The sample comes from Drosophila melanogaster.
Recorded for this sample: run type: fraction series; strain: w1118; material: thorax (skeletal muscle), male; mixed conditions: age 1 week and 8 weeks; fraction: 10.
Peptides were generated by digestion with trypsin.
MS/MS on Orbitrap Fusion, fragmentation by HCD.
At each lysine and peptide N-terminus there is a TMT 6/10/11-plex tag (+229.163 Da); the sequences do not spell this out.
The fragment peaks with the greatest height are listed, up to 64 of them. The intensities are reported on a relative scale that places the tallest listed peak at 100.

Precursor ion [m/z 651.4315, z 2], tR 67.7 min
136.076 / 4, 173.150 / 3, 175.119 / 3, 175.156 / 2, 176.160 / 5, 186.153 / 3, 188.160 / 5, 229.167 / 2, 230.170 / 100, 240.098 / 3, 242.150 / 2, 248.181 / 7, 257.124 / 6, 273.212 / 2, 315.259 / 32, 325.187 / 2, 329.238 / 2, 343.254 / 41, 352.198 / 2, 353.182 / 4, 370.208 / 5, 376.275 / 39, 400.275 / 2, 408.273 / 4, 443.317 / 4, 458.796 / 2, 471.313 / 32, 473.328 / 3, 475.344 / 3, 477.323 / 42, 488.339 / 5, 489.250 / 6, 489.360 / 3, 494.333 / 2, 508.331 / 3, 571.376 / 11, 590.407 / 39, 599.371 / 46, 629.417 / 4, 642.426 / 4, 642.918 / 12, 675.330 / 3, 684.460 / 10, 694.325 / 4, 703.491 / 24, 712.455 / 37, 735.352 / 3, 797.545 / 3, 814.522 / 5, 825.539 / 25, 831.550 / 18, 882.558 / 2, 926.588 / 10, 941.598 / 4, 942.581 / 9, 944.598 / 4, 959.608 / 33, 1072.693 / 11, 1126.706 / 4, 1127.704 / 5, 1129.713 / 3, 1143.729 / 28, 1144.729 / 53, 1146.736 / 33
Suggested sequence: LGAQTILK - 0.50; alternatively LGQAITLK - 0.20
Observed mass: 1300.848 Da
Annotation for the first candidate: 230.170 cleaved tag | 257.124 internal GAQ | 315.259 a1 | 343.254 b1 | 376.275 y1 | 400.275 b2 | 443.317 a3 | 471.313 b3 | 489.360 y2 | 571.376 a4 | 599.371 b4 | 642.426 precursor-H2O^2 | 642.918 precursor-NH3^2 | 703.491 y4 | 814.522 y5-NH3 | 831.550 y5 | 926.588 b7 | 941.598 y7-H2O | 942.581 y7-NH3 | 959.608 y7